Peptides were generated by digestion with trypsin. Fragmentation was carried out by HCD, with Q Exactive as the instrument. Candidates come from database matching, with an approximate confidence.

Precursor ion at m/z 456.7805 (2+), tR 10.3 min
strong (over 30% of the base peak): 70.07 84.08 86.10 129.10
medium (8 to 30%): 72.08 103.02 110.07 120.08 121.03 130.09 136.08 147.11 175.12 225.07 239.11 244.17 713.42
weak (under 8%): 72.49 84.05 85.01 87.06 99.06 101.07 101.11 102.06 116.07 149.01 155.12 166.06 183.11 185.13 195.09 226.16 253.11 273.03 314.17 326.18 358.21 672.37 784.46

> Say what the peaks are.
y1 +K 147.11, y2 +P 244.17, y3 +N 358.21, y6 +LEI 713.42, y7 +A 784.46, y1-H2O 129.10, y1-NH3 130.09, y2-H2O 226.16, b2-NH3 183.11, a1 101.11, internal ALE 314.17, imm P 70.07, imm E-H2O 84.05, imm K-NH3 84.08, imm L/I 86.10, imm N 87.06, imm E 102.06

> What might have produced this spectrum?
KALEINPK
Est. probability: 98%

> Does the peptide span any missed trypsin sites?
1 found, after K1.

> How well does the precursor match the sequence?
Calc. m/z 456.7793, error +2.7 ppm.

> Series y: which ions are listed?
y1, y2, y3, y6 and y7.

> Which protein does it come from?
Uncharacterized protein (KsCSTR_19790, Q1Q2M4, Kuenenia stuttgartiensis), residues 208 to 215; number of other genes with the same peptide: 1.